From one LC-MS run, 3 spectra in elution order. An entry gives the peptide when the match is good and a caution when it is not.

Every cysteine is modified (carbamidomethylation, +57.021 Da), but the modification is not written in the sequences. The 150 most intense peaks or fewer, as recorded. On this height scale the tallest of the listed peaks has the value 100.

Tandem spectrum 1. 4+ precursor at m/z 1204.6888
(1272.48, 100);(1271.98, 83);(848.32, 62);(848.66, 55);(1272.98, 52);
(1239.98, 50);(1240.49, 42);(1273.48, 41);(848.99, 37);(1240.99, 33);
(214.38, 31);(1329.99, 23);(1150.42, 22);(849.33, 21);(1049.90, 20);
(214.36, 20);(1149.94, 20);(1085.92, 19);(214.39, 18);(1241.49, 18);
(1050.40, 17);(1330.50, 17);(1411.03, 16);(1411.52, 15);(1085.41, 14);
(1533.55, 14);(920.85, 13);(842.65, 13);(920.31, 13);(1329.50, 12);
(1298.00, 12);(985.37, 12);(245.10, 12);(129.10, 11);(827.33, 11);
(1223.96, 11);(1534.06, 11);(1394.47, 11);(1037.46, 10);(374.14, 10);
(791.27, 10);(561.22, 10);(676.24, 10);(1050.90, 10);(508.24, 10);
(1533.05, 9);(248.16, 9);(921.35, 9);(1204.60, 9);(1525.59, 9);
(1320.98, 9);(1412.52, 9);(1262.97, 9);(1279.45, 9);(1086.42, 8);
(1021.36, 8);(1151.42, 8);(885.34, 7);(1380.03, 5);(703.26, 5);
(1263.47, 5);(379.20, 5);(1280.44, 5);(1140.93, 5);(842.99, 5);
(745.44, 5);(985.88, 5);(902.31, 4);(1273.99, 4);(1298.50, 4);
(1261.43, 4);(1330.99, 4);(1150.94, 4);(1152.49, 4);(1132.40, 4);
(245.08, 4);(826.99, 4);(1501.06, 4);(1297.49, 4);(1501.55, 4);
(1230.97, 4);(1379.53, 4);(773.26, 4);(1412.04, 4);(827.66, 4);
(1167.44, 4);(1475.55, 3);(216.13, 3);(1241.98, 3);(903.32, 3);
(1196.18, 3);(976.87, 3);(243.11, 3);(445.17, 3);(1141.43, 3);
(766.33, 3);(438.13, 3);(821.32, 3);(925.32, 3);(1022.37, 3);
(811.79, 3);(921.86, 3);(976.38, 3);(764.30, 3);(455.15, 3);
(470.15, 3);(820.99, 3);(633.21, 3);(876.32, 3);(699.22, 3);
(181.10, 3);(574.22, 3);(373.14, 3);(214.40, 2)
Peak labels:
- 248.16: y2+
- 379.20: y3+
- 508.24: y4+
- 766.33: y6+
- 1037.46: y8+
- 1152.49: y9+
- 1525.59: y12+
- 885.34: y14++
- 920.85: y15++
- 985.37: y16++
- 1049.90: y17++
- 1085.41: y18++
- 1149.94: y19++
- 1271.98: y21++
- 848.32: y21+++
- 1329.50: y22++
- 1411.03: y23++
- 1475.55: y24++
- 1533.05: y25++
- 561.22: b5+
- 676.24: b6+
- 791.27: b7+
- 920.31: b8+
- 1021.36: b9+
- 1279.45: b11+
- 1394.47: b12+
- 811.79: b14++
- 129.10: y1-H2O+
- 181.10: y3-H2O++
- 1379.53: y11-NH3+
- 976.38: y16-H2O++
- 976.87: y16-NH3++
- 1140.93: y19-H2O++
- 1239.98: y21-CH4SO++
- 1262.97: y21-H2O++
- 1320.98: y22-NH3++
- 1501.06: y25-CH4SO++
- 773.26: b7-H2O+
- 902.31: b8-H2O+
- 1132.40: b10-H2O+
- 1261.43: b11-H2O+
- 216.13: internal SK
- 243.11: internal NQ
- 245.08: internal DE
- 245.10: internal PM[+15.9949]
- 373.14: internal QDE
- 374.14: internal PM[+15.9949]E
- 445.17: internal PM[+15.9949]EA
- 574.22: internal PM[+15.9949]EAE
- 703.26: internal PM[+15.9949]EAEE
- 848.66: y21+++ 13C
- 848.99: y21+++ 13C2
- 849.33: y21+++ 13C3
- 903.32: b8-H2O+ 13C
- 921.35: y15++ 13C
- 985.88: y16++ 13C
- 1022.37: b9+ 13C
- 1050.40: y17++ 13C
- 1050.90: y17++ 13C2
- 1085.92: y18++ 13C
- 1086.42: y18++ 13C2
- 1141.43: y19-H2O++ 13C
- 1240.49: y21-CH4SO++ 13C
- 1240.99: y21-CH4SO++ 13C2
- 1241.49: y21-CH4SO++ 13C3
- 1263.47: y21-H2O++ 13C
- 1272.48: y21++ 13C
- 1272.98: y21++ 13C2
- 1273.48: y21++ 13C3
- 1280.44: b11+ 13C
- 1329.99: y22++ 13C
- 1330.50: y22++ 13C2
- 1501.55: y25-CH4SO++ 13C
- 1533.55: y25++ 13C
- 1534.06: y25++ 13C2
Candidate: DDSKDDDETEEDNNQDEYDPM[+15.9949]EAEEAEDEEDDRDEEEMTK at M+1 (95%)
Calculated monoisotopic mass: 4813.7167 Da
Bond coverage: 26 of 39
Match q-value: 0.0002

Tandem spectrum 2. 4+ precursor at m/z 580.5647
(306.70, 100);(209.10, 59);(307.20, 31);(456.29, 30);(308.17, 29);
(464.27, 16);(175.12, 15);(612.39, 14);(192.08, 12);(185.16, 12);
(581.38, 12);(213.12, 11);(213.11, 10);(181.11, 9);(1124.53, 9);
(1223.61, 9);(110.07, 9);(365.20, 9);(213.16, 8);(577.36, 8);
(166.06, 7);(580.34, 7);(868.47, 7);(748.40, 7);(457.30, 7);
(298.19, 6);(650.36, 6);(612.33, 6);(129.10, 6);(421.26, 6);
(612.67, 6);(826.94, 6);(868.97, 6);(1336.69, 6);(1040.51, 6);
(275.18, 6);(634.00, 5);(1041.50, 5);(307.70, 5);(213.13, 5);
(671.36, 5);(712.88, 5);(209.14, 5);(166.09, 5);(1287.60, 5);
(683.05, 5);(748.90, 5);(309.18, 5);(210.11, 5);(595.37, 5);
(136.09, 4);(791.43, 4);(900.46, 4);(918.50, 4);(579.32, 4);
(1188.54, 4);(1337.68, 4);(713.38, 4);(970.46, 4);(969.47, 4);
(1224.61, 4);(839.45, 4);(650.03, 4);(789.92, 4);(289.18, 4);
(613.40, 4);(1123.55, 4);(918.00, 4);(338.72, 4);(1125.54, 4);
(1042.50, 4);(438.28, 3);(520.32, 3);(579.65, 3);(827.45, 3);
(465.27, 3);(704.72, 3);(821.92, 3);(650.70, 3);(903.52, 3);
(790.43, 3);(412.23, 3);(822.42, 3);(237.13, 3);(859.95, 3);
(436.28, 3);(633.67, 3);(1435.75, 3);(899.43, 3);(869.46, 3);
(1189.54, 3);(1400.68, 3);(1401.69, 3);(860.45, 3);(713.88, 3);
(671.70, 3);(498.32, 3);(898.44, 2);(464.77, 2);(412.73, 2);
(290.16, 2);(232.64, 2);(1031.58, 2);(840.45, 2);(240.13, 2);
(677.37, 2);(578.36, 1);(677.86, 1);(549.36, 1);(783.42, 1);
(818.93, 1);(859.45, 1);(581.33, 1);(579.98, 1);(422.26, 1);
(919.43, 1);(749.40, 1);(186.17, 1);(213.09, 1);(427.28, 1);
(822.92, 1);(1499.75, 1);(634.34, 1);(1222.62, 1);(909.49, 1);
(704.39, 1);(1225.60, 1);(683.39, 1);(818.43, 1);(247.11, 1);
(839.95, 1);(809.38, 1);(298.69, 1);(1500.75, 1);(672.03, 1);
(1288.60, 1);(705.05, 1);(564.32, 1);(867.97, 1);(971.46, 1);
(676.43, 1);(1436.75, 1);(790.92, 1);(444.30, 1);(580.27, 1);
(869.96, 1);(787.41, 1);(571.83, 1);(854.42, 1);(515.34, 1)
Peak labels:
- 175.12: y1+
- 444.30: y3+
- 515.34: y4+
- 612.39: y5+
- 306.70: y5++
- 464.27: y8++
- 791.43: y14++
- 826.94: y15++
- 900.46: y16++
- 633.67: y17+++
- 671.36: y18+++
- 704.39: y19+++
- 209.10: b2+
- 308.17: b3+
- 421.26: b4+
- 520.32: b5+
- 854.42: b16++
- 427.28: y3-NH3+
- 498.32: y4-NH3+
- 595.37: y5-NH3+
- 298.19: y5-NH3++
- 818.43: y15-NH3++
- 868.47: y16-CH4SO++
- 290.16: b3-H2O+
- 181.11: a2+
- 185.16: internal VI-CO
- 209.14: internal HV-CO
- 213.09: internal PN[+0.9840]
- 213.16: internal VI
- 237.13: internal HV
- 247.11: internal VM[+15.9949]
- 438.28: internal PALR
- 110.07: immonium H
- 186.17: internal VI-CO 13C
- 210.11: b2+ 13C
- 298.69: y5-NH3++ 13C
- 307.20: y5++ 13C
- 307.70: y5++ 13C2
- 309.18: b3+ 13C
- 422.26: b4+ 13C
- 464.77: y8++ 13C
- 613.40: y5+ 13C
- 634.00: y17+++ 13C
- 634.34: y17+++ 13C2
- 671.70: y18+++ 13C
- 672.03: y18+++ 13C2
- 818.93: y15-NH3++ 13C
- 827.45: y15++ 13C
- 868.97: y16-CH4SO++ 13C
- 869.46: y16-CH4SO++ 13C2
- 869.96: y16-CH4SO++ 13C3
Candidate: AHVIVM[+15.9949]AATNRPN[+0.9840]SIDPALRR (95%)
Calculated monoisotopic mass: 2318.2277 Da
Bond coverage: 11 of 20
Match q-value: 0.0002

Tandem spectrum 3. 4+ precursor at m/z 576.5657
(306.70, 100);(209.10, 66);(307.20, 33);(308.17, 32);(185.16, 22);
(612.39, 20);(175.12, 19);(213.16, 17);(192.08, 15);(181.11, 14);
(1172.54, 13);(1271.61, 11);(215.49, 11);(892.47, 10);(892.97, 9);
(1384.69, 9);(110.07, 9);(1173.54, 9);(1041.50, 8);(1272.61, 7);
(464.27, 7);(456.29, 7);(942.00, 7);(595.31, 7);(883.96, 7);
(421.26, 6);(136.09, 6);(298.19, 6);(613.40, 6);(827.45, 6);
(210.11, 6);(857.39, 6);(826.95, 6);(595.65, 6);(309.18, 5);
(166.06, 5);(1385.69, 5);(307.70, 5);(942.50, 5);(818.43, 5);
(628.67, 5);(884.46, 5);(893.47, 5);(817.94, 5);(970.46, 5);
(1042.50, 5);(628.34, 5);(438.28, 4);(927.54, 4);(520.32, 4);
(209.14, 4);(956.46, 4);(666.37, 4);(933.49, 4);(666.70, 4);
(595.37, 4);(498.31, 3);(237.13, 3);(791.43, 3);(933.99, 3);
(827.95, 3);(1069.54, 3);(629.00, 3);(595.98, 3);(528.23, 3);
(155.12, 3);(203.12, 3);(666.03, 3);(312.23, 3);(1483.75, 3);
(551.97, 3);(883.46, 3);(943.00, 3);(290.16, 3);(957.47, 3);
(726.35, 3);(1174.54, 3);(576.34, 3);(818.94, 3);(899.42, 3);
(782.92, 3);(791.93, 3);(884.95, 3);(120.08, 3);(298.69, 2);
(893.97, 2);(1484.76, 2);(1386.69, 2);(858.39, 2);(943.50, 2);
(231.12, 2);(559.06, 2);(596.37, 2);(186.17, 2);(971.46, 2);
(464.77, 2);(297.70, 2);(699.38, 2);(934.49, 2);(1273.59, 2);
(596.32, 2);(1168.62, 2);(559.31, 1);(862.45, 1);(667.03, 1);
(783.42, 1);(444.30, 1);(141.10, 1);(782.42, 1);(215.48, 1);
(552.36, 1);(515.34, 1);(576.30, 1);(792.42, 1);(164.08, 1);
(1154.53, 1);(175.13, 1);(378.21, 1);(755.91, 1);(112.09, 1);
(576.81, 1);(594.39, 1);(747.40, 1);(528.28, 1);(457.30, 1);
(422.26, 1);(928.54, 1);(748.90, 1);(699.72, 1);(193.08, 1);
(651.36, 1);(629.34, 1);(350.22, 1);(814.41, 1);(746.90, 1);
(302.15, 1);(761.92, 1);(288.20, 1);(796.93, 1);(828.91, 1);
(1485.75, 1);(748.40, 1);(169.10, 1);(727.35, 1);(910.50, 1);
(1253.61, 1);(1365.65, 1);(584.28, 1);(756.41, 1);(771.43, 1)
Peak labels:
- 175.12: y1+
- 444.30: y3+
- 515.34: y4+
- 612.39: y5+
- 306.70: y5++
- 927.54: y8+
- 464.27: y8++
- 755.91: y13++
- 791.43: y14++
- 826.95: y15++
- 892.47: y16++
- 595.31: y16+++
- 942.00: y17++
- 628.34: y17+++
- 666.03: y18+++
- 209.10: b2+
- 308.17: b3+
- 421.26: b4+
- 520.32: b5+
- 651.36: b6+
- 498.31: y4-NH3+
- 595.37: y5-NH3+
- 298.19: y5-NH3++
- 910.50: y8-NH3+
- 746.90: y13-H2O++
- 747.40: y13-NH3++
- 782.42: y14-H2O++
- 782.92: y14-NH3++
- 817.94: y15-H2O++
- 883.46: y16-H2O++
- 883.96: y16-NH3++
- 933.49: y17-NH3++
- 290.16: b3-H2O+
- 181.11: a2+
- 141.10: internal PA-CO
- 169.10: internal PA
- 185.16: internal VI-CO
- 203.12: internal VM-CO
- 209.14: internal HV-CO
- 213.16: internal VI
- 231.12: internal VM
- 237.13: internal HV
- 302.15: internal VMA
- 312.23: internal VIV
- 350.22: internal HVI
- 438.28: internal PALR
- 528.23: internal PN[+0.9840]SID
- 110.07: immonium H
- 112.09: immonium R-NH3
- 186.17: internal VI-CO 13C
- 210.11: b2+ 13C
- 298.69: y5-NH3++ 13C
- 307.20: y5++ 13C
- 307.70: y5++ 13C2
- 309.18: b3+ 13C
- 422.26: b4+ 13C
- 464.77: y8++ 13C
- 595.65: y16+++ 13C
- 595.98: y16+++ 13C2
- 596.32: y16+++ 13C3
- 613.40: y5+ 13C
- 628.67: y17+++ 13C
- 629.00: y17+++ 13C2
- 629.34: y17+++ 13C3
- 666.37: y18+++ 13C
- 666.70: y18+++ 13C2
- 667.03: y18+++ 13C3
- 756.41: y13++ 13C
- 783.42: y14-NH3++ 13C
- 791.93: y14++ 13C
- 792.42: y14++ 13C2
- 827.45: y15++ 13C
- 827.95: y15++ 13C2
- 884.46: y16-NH3++ 13C
- 884.95: y16-NH3++ 13C2
- 892.97: y16++ 13C
- 893.47: y16++ 13C2
- 893.97: y16++ 13C3
- 928.54: y8+ 13C
- 933.99: y17-NH3++ 13C
- 934.49: y17-NH3++ 13C2
- 942.50: y17++ 13C
- 943.00: y17++ 13C2
- 943.50: y17++ 13C3
Candidate: AHVIVMAATNRPN[+0.9840]SIDPALRR (75%); else AHVIVMAATN[+0.9840]RPNSIDPALRR (20%)

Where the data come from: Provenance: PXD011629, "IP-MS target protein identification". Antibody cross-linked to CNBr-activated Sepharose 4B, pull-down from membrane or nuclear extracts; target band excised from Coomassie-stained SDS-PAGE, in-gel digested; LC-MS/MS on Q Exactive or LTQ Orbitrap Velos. Sample details: material: SDS-PAGE gel band of immunoprecipitate; treatment: immunoprecipitation with monoclonal antibody; extract: antibody pull-down, in-gel digest. The proteins underwent trypsin digestion. Fragmented by HCD.